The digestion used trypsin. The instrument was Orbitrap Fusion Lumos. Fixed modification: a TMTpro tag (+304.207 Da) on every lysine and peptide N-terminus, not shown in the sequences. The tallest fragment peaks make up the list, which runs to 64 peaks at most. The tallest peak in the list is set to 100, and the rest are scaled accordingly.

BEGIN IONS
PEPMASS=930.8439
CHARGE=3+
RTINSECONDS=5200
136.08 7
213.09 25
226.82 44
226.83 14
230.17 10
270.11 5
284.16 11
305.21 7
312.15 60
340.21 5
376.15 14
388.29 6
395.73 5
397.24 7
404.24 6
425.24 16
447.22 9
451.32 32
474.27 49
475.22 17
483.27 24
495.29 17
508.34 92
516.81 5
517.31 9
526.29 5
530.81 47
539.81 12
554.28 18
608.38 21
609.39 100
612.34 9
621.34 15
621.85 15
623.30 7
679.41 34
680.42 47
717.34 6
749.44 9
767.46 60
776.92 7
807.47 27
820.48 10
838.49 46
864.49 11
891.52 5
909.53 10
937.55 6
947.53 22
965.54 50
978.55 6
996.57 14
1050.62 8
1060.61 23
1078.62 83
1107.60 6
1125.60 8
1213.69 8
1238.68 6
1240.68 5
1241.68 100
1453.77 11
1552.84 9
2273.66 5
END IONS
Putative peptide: W(kyn)LAQGTIYPDVIESAASATGK (highly likely)
Calculated mass: 2789.5097 Da
Mass error: +0.1 ppm
Bonds covered: 19 of 20
Measured neutral mass: 2789.510 Da
Residues the ladder does not order: P9-D10
Peak annotations:
- imm(Y), 136.08
- int PD, 213.09
- whole tag, 305.21
- int PDV, 312.15
- int YPD, 376.15
- int PDVI, 425.24
- y1, 451.32
- int YPDV, 475.22
- b1, 495.29
- y2, 508.34
- int PDVIE, 554.28
- b2, 608.38
- y3, 609.39
- b3, 679.41
- y4, 680.42
- y5-H2O, 749.44
- y5, 767.46
- b4, 807.47
- y6-H2O, 820.48
- y6, 838.49
- b5, 864.49
- y7-H2O, 891.52
- y7, 909.53
- a6, 937.55
- b6-H2O, 947.53
- b6, 965.54
- y8-H2O, 978.55
- y8, 996.57
- a7, 1050.62
- b7-H2O, 1060.61
- b7, 1078.62
- y9-H2O, 1107.60
- y9, 1125.60
- a8, 1213.69
- y10, 1238.68
- b8, 1241.68
- b10, 1453.77
- b11, 1552.84